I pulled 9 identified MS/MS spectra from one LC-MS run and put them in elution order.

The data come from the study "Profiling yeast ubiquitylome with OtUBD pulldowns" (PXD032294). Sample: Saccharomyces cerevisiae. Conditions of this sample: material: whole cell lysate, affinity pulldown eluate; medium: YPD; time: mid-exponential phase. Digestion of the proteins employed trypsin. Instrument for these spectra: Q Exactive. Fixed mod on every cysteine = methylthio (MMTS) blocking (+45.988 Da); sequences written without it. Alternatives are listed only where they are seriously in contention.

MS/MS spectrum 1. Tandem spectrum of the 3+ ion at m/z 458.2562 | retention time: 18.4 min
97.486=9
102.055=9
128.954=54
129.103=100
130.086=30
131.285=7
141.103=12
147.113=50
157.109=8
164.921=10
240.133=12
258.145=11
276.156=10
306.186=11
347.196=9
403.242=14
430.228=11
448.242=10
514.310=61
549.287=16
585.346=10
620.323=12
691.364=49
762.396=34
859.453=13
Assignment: RQTKPAAATTAEK - very high, 99%
Identified fragments:
129.10 → y1-18
514.31 → b4
147.11 → y1
691.36 → y7
762.40 → y8
130.09 → y1-17
549.29 → y5
859.45 → y9
620.32 → y6
240.13 → internal-PAA
306.19 → b5^2
258.15 → y2-18
430.23 → y9^2
276.16 → y2
448.24 → y4
347.20 → y3
102.06 → imm. E

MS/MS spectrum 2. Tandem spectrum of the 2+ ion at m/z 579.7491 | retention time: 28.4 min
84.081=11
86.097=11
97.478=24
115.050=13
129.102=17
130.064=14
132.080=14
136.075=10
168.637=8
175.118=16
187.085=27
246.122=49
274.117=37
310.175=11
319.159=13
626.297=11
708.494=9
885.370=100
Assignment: SWSGDNEAHR - high, 90%
Identified fragments:
885.37 → y8
246.12 → a2
274.12 → b2
175.12 → y1
626.30 → y5

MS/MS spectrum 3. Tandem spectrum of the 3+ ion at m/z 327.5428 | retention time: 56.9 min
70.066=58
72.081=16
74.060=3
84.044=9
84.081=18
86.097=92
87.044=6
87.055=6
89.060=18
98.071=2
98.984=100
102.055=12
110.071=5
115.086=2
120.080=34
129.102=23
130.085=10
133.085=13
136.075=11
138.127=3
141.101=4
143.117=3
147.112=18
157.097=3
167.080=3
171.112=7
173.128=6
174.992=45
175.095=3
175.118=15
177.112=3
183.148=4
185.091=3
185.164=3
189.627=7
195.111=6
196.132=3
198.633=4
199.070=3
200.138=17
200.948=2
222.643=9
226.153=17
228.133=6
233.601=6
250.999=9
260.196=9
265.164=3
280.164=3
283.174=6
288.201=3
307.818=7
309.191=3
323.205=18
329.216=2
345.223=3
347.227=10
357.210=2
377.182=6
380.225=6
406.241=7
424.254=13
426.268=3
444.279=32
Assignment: KPTPLPSLK - very high, 99%
Identified fragments:
86.10 → imm. L/I
70.07 → imm. P
444.28 → y4
129.10 → y1-18
147.11 → y1
84.08 → imm. K-17
226.15 → b2
424.25 → b4
347.23 → y3
130.09 → y1-17
260.20 → y2
222.64 → y4^2
406.24 → b4-18
74.06 → y1^2
426.27 → y4-18
309.19 → b3-18
329.22 → y3-18

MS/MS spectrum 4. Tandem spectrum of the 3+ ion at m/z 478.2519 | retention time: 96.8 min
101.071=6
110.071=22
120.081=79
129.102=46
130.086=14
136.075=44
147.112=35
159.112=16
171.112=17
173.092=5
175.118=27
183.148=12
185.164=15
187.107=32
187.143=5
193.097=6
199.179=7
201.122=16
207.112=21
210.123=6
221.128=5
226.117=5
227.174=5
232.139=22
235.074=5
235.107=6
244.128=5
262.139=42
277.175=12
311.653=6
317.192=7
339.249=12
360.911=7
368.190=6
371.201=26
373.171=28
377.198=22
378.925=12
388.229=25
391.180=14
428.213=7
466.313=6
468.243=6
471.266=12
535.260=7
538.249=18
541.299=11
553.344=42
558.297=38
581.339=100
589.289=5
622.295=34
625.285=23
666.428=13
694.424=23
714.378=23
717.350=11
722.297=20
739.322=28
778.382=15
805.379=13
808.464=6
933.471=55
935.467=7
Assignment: DVRPILNSFEDK - very high, 99%
Identified fragments:
581.34 → b5
120.08 → imm. F
129.10 → y1-18
262.14 → y2
553.34 → a5
147.11 → y1
187.11 → a2
739.32 → y6
373.17 → y3-18
371.20 → b3
694.42 → b6
625.29 → y5
207.11 → internal-SF-28
722.30 → y6-17
538.25 → y4
391.18 → y3
130.09 → y1-17
666.43 → a6
199.18 → internal-IL-28
235.11 → internal-SF
808.46 → b7
466.31 → internal-VRPI
226.12 → b4-17^2
227.17 → internal-IL
244.13 → y2-18

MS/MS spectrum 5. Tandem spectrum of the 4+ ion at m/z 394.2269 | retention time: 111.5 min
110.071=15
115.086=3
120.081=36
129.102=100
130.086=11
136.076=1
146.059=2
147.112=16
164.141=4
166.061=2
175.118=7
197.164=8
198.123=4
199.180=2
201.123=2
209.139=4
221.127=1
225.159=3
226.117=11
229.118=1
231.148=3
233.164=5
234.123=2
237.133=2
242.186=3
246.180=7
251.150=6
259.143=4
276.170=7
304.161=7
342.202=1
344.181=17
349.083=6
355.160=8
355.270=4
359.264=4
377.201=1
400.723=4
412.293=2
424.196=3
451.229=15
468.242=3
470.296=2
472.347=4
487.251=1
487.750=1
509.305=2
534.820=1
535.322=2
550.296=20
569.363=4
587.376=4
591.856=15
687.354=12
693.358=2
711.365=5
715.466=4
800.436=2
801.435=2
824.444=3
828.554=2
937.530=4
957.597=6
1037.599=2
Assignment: KIIGNTFIHVFER - very high, 99%
Identified fragments:
120.08 → imm. F
550.30 → y4
344.18 → y5^2
451.23 → y3
110.07 → imm. H
687.35 → y5
226.12 → y3^2
175.12 → y1
304.16 → y2
400.72 → y6^2
355.27 → b3
225.16 → b2-17
242.19 → b2
509.31 → b5-17
412.29 → b4
800.44 → y6
342.20 → b9^3

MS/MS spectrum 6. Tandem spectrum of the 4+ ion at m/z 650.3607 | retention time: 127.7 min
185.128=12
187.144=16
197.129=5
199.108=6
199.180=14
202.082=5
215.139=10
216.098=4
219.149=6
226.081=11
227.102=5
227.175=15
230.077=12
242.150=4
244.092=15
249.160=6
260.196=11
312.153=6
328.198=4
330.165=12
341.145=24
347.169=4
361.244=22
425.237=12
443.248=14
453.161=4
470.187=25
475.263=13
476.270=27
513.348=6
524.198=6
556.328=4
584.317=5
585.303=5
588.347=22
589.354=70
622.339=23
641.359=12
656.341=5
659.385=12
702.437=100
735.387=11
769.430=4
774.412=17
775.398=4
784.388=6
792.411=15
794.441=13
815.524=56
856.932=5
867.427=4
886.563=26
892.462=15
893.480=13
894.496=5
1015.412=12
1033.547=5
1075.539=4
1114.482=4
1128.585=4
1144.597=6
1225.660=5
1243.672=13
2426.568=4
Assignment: KQAFLADQNKVPENEAILLDTLK - very high, 99%
Identified fragments:
702.44 → y6
589.35 → y5
815.52 → y7
476.27 → y4
886.56 → y8
470.19 → internal-PENE
341.15 → internal-PEN
622.34 → b11^2
588.35 → b5
361.24 → y3
774.41 → b7
187.14 → internal-TL-28
892.46 → b16^2
792.41 → b14^2
227.18 → internal-IL
244.09 → internal-DQ
199.18 → internal-IL-28
443.25 → internal-LLDT
1243.67 → b11
475.26 → b4
185.13 → internal-LA
659.39 → b6
330.17 → internal-LDT
260.20 → y2
735.39 → b13^2
215.14 → internal-TL
1144.60 → b10
312.15 → internal-LDT-18
199.11 → internal-PE-28
1225.66 → b11-18
227.10 → internal-PE
197.13 → internal-VP
856.93 → b15^2
216.10 → internal-DQ-28
347.17 → internal-QAF
328.20 → b3
556.33 → y10-18^2

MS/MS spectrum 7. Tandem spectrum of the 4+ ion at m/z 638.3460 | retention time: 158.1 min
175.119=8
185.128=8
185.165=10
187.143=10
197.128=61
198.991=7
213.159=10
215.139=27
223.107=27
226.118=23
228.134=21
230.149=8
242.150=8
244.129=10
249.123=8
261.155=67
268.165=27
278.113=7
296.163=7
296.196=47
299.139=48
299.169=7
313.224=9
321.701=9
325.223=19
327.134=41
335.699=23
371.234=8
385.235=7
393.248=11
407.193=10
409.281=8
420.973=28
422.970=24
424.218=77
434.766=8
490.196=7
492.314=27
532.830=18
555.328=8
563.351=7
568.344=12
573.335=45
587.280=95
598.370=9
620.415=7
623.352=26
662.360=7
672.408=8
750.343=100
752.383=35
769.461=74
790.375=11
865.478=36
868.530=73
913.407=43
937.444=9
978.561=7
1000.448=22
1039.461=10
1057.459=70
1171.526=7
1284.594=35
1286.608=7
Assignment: FTKPVPVVLTALGGLGSYYYYNK - very high, 99%
Identified fragments:
750.34 → y5
587.28 → y4
424.22 → y3
769.46 → b7
868.53 → b8
1057.46 → y8
261.16 → y2
197.13 → internal-PV
299.14 → internal-YY-28
296.20 → internal-VPV
573.34 → b5
913.41 → y6
327.13 → internal-YY
1284.59 → y11
492.31 → internal-PVPVV
215.14 → internal-LT
335.70 → b6^2
1000.45 → y7
228.13 → internal-LGG
325.22 → internal-KPV
532.83 → b10-18^2
568.34 → b11-18^2
393.25 → internal-PVPV
244.13 → y2-17
213.16 → internal-VL
185.17 → internal-VL-28
407.19 → y3-17
1039.46 → y8-18
187.14 → internal-LT-28
185.13 → internal-AL
555.33 → b5-18
249.12 → b2
434.77 → b8^2
242.15 → internal-ALG
409.28 → internal-PVVL
230.15 → internal-TK
278.11 → internal-YN
299.17 → internal-ALGG
385.24 → b7^2
490.20 → internal-YYY

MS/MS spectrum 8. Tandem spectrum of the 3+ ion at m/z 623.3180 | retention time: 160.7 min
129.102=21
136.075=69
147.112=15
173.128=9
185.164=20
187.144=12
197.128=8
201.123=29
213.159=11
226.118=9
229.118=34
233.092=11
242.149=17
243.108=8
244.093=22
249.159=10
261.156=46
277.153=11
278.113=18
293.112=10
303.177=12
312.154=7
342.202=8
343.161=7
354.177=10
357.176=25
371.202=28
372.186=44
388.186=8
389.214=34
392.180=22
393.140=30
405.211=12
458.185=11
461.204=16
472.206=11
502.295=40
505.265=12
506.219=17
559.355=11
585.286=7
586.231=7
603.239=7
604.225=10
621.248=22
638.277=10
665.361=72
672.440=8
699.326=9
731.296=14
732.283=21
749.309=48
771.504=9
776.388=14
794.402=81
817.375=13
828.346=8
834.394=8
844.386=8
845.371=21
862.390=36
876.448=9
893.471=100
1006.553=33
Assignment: YNDLDQIIVEYLQNK - very high, 99%
Identified fragments:
893.47 → y7
794.40 → y6
665.36 → y5
136.08 → imm. Y
749.31 → b6
261.16 → y2
372.19 → y3-17
502.30 → y4
862.39 → b7
229.12 → internal-DL
389.21 → y3
1006.55 → y8
393.14 → b3
201.12 → internal-DL-28
371.20 → y3-18
357.18 → internal-LDQ
621.25 → b5
244.09 → internal-DQ
392.18 → internal-VEY
845.37 → b7-17
129.10 → y1-18
732.28 → b6-17
185.16 → internal-IV-28
278.11 → b2
242.15 → internal-QI
506.22 → b4
147.11 → y1
731.30 → b6-18
776.39 → y6-18
405.21 → internal-YLQ
505.27 → internal-IVEY
213.16 → internal-IV
458.19 → internal-NDLD
472.21 → internal-DLDQ
277.15 → internal-YL
249.16 → internal-YL-28
604.23 → b5-17
293.11 → internal-EY
876.45 → y7-17
834.39 → a7
342.20 → internal-IVE
844.39 → b7-18
243.11 → internal-QN
603.24 → b5-18
343.16 → internal-NDL

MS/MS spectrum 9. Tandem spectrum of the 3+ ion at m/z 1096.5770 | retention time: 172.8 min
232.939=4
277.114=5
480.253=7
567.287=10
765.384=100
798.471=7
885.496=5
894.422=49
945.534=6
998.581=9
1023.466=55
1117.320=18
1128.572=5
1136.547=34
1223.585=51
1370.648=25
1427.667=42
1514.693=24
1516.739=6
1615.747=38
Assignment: TVKDLTNLLFETALLTSGFSLEEPTSFASR - high, 90%
Identified fragments:
765.38 → y7
1023.47 → y9
1223.59 → y11
894.42 → y8
1427.67 → y13
1615.75 → y15
1136.55 → y10
1370.65 → y12
1514.69 → y14
567.29 → y5
998.58 → b9
480.25 → y4
885.50 → b8
277.11 → internal-FE